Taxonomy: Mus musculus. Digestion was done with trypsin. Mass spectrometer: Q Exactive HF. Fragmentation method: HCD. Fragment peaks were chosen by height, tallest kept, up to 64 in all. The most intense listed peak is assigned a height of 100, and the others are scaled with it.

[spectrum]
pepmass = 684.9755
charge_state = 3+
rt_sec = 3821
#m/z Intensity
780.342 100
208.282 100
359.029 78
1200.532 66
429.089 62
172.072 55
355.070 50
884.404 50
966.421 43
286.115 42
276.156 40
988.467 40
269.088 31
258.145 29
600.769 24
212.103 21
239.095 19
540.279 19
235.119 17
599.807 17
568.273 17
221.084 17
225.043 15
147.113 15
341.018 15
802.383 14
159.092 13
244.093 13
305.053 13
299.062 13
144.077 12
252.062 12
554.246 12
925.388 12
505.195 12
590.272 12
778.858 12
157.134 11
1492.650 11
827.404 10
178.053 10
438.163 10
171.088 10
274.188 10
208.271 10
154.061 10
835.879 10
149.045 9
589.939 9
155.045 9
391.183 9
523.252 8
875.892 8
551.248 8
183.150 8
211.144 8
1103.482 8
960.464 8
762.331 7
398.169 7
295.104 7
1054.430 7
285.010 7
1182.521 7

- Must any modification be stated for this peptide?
  No modifications to list.

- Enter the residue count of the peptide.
  Number of residues: 18.

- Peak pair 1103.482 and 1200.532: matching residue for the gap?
  The gap equals 97.050 and corresponds to proline (P), which has a residue mass of 97.053.

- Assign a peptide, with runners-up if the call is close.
  NGNPNGEGLPHWPEYDEK
Confidence in the match: 0.99
Other contenders: -

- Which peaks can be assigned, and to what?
  147.113 = y1; 276.156 = y2; 391.183 = y3; 554.246 = y4; 780.342 = y6; 966.421 = y7; 1103.482 = y8; 1200.532 = y9; 600.769 = y9^2+; 778.858 = y13^2+; 835.879 = y14^2+; 884.404 = y15^2+; 589.939 = y15^3+; 172.072 = b2; 286.115 = b3; 258.145 = y2-18; 762.331 = y6-18; 1182.521 = y9-18; 875.892 = y15-17^2+; 154.061 = b2-18; 155.045 = b2-17; 269.088 = b3-17; 144.077 = a2; 183.150 = int LP-28; 211.144 = int LP; 212.103 = int NP; 235.119 = int PH; 244.093 = int GEG; 398.169 = int PNGE; 505.195 = int PEYD; 568.273 = int PNGEGL; 159.092 = W immonium; 590.272 = y15^3+ M+1